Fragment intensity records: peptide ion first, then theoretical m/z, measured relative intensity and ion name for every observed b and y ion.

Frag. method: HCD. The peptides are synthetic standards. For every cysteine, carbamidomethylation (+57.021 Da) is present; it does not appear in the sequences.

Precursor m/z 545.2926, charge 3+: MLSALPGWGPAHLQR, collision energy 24
175.119	2	y1
245.132	17	b2
332.164	2	b3
389.720	1	y7++
403.201	4	b4
482.759	3	y8++
511.270	4	y9++
516.285	2	b5
559.796	100	y10++
616.338	14	y11++
651.857	8	y12++
695.373	72	y13++
721.410	5	y6
751.915	12	y14++
778.432	7	y7
964.511	1	y8
1021.533	2	y9
1118.585	9	y10

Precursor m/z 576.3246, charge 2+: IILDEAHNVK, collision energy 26
147.113	4	y1
227.175	46	b2
246.181	2	y2
340.259	4	b3
360.224	5	y3
406.698	2	y7++
455.286	3	b4
463.241	45	y8++
497.283	6	y4
519.783	21	y9++
568.320	9	y5
697.363	11	y6
792.425	2	b7
812.390	32	y7
906.468	2	b8
925.474	100	y8
1005.536	4	b9
1038.558	6	y9

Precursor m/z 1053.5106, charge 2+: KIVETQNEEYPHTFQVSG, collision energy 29
163.071	6	y2
242.186	12	b2
341.255	30	b3
390.198	9	y4
470.297	21	b4
537.267	6	y5
571.345	12	b5
638.314	3	y6
699.404	12	b6
734.857	27	b12++
775.373	18	y7
785.381	39	b13++
813.446	9	b7
858.915	21	b14++
872.426	88	y8
922.944	100	b15++
942.489	12	b8
972.479	70	b16++
1015.995	18	b17++
1035.489	30	y9
1071.532	30	b9
1164.532	9	y10
1234.595	45	b10
1293.575	6	y11
1407.618	9	y12
1468.707	6	b12

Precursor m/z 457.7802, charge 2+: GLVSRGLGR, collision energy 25
171.113	100	b2
175.119	98	y1
232.140	23	y2
270.181	51	b3
279.677	5	y5++
323.193	25	y6++
345.224	7	y3
357.213	11	b4
372.727	28	y7++
402.246	91	y4
513.314	51	b5
570.336	7	b6
645.379	14	y6
683.420	33	b7
740.441	88	b8
744.448	5	y7

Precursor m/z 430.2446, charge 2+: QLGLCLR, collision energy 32
175.119	22	y1
242.150	3	b2
281.163	4	y4++
288.203	13	y2
448.234	48	y3
561.318	10	y4
618.339	100	y5
685.370	2	b6
731.423	11	y6

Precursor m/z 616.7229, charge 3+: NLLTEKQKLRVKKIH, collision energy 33
156.077	100	y1
228.134	51	b2
269.161	16	y2
341.218	22	b3
397.256	8	y3
442.266	3	b4
511.353	4	y8++
575.383	8	y9++
639.430	18	y10++
703.951	22	y11++
726.456	6	b12++
754.475	100	y12++
780.520	3	y6
790.504	14	b13++
811.017	95	y13++
847.046	21	b14++
867.559	4	y14++
1021.699	2	y8
1149.758	3	y9

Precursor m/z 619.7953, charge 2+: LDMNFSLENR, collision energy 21
175.119	15	y1
229.118	34	b2
289.162	16	y2
360.159	10	b3
418.204	18	y3
474.202	12	b4
505.740	60	y8++
531.289	15	y4
618.321	100	y5
621.270	28	b5
708.302	10	b6
765.389	51	y6
879.432	45	y7
1010.472	29	y8
1125.499	21	y9

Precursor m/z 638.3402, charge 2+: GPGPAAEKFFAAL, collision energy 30
132.102	65	y1
155.081	57	b2
203.139	100	y2
212.103	36	b3
274.176	18	y3
309.156	9	b4
380.193	30	b5
451.230	33	b6
501.756	14	b10++
532.792	67	y10++
537.274	23	b11++
561.303	5	y11++
572.793	31	b12++
580.273	18	b7
609.830	32	y12++
696.408	14	y6
708.367	13	b8
825.451	25	y7
855.436	18	b9
896.488	31	y8
967.525	17	y9
1002.504	35	b10
1064.578	21	y10
1073.542	53	b11
1121.599	40	y11
1144.579	24	b12

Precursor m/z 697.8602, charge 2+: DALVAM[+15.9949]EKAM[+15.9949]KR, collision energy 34
175.119	23	y1
187.071	32	b2
300.155	100	b3
303.214	6	y2
399.224	24	b4
450.249	5	y3
463.233	9	y7++
470.261	10	b5
498.752	30	y8++
521.286	14	y4
548.286	26	y9++
604.828	15	y10++
617.296	3	b6
640.347	10	y11++
649.381	13	y5
746.339	3	b7
778.424	16	y6
925.459	13	y7
945.471	2	b9
996.497	31	y8
1095.565	8	y9
1220.601	2	b11

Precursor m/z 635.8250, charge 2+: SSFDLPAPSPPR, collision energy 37
175.071	11	b2
175.119	3	y1
322.140	2	b3
361.203	1	y7++
369.224	7	y3
437.167	13	b4
456.257	2	y4
550.251	1	b5
553.309	19	y5
624.346	7	y6
721.399	100	y7
834.483	8	y8
949.510	7	y9
1096.579	1	y10

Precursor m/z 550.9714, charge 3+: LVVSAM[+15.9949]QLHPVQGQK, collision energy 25
147.113	2	y1
213.160	23	b2
312.228	2	b3
332.193	1	y3
397.219	1	y7++
460.251	1	y4
591.308	4	y10++
626.827	11	y11++
656.373	7	y6
670.343	39	y12++
719.877	100	y13++
769.411	8	y14++
793.432	4	y7
906.516	1	y8

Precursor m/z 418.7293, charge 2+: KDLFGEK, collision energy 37
147.113	100	y1
244.129	20	b2
276.155	16	y2
333.177	76	y3
357.213	4	b3
480.245	49	y4
593.329	37	y5
690.346	4	b6
708.356	31	y6

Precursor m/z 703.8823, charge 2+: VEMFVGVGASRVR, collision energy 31
175.119	31	y1
229.118	50	b2
274.187	5	y2
323.193	3	y6++
360.159	36	b3
372.727	3	y7++
401.238	7	y8++
450.772	10	y9++
507.227	22	b4
517.320	3	y4
524.307	14	y10++
588.358	3	y5
589.827	100	y11++
606.296	5	b5
645.379	23	y6
654.348	16	y12++
663.317	8	b6
744.448	8	y7
762.385	3	b7
801.469	38	y8
900.537	16	y9
1047.606	8	y10
1133.577	4	b11
1178.646	4	y11
1232.646	7	b12